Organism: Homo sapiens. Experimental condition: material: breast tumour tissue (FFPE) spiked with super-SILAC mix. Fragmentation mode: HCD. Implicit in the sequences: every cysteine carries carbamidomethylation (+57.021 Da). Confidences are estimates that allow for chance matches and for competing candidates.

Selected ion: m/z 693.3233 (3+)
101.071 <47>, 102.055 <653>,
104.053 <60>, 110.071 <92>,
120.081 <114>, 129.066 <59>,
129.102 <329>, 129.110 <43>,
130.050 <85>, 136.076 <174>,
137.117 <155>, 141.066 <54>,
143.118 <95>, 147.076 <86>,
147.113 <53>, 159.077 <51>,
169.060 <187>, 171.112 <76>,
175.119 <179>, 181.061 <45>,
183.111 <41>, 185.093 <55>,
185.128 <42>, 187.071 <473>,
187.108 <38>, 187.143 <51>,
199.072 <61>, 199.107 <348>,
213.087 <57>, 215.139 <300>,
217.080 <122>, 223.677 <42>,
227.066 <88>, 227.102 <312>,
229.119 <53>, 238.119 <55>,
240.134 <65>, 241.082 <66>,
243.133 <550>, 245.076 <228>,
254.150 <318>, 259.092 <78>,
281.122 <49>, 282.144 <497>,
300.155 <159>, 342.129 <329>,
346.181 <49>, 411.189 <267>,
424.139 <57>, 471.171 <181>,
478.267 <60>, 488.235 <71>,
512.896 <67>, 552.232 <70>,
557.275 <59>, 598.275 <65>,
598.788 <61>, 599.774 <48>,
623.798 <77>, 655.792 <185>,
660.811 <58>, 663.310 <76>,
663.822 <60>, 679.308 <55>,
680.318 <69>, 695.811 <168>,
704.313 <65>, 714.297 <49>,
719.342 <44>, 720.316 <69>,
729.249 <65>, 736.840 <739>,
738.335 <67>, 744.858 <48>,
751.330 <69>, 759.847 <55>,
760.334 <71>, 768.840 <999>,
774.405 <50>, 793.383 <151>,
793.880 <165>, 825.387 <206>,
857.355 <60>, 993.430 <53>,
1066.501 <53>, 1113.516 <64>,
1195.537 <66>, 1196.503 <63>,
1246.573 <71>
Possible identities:
* EGLELPEDEEEKKKM(ox)EE | 99%
Chemical formula: C86H140N20O37S; Calculated monoisotopic mass: 2076.9409 Da; Matched intensity: 51%; Neutral mass: 2076.948 Da; Residues the ladder does not order: E1-G2, E10-K12, M15-E17
Annotation:
| m/z | ion |
|---|---|
| 102.055 | a1 |
| 104.053 | Imm-M |
| 130.050 | y1-H2O |
| 159.077 | a2 |
| 169.060 | b2-H2O |
| 187.071 | b2 |
| 259.092 | y2-H2O |
| 282.144 | b3-H2O |
| 300.155 | b3 |
| 342.129 | internal-PED |
| 411.189 | b4-H2O |
| 424.139 | y3 |
| 471.171 | internal-PEDE |
| 488.235 | y4-CH4SO |
| 552.232 | y4 |
| 598.275 | y9^2 |
| 655.792 | y10^2 |
| 663.310 | y5-NH3 |
| 680.318 | y5 |
| 720.316 | y11^2 |
| 736.840 | y12-CH4SO^2 |
| 759.847 | y12-H2O^2 |
| 760.334 | y12-NH3^2 |
| 768.840 | y12^2 |
| 793.383 | y13-CH4SO^2 |
| 793.880 | y13-CH4SO^2+i |
| 825.387 | y13^2 |
| 1066.501 | y8 |
| 1195.537 | y9 |
| 1246.573 | y10-CH4SO |